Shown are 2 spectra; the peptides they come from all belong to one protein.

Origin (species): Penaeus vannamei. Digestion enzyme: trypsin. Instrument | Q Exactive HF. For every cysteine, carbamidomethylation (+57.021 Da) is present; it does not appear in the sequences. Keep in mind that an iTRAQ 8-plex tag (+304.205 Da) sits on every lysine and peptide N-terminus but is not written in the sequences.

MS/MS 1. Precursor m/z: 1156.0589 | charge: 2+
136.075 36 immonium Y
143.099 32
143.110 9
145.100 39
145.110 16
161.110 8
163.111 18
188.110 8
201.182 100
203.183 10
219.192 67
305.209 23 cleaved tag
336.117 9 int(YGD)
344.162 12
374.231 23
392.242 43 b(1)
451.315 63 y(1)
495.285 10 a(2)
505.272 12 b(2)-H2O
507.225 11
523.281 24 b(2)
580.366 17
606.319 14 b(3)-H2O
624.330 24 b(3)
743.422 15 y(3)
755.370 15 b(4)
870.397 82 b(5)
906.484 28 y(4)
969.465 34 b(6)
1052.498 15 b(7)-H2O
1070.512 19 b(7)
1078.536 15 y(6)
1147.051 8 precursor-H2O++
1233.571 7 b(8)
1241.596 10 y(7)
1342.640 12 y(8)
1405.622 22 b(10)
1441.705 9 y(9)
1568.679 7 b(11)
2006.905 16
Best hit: SMTMDVTYGDYYEK
How sure: high, 99%

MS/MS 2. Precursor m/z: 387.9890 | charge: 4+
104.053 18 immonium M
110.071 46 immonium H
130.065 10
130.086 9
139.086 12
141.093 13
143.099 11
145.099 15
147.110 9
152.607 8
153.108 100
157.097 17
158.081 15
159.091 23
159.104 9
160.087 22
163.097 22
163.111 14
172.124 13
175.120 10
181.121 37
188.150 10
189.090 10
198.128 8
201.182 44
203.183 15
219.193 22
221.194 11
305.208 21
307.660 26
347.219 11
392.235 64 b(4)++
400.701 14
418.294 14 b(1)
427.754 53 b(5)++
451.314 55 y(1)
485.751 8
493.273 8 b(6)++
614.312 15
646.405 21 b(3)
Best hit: LVEHAMIK
How sure: high, 99%

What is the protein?
protein-glutamine gamma-glutamyltransferase (B6CGM1).

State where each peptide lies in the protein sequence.
SMTMDVTYGDYYEK (619-632), LVEHAMIK (633-640).

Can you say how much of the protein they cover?
22 out of 764 residues (3%).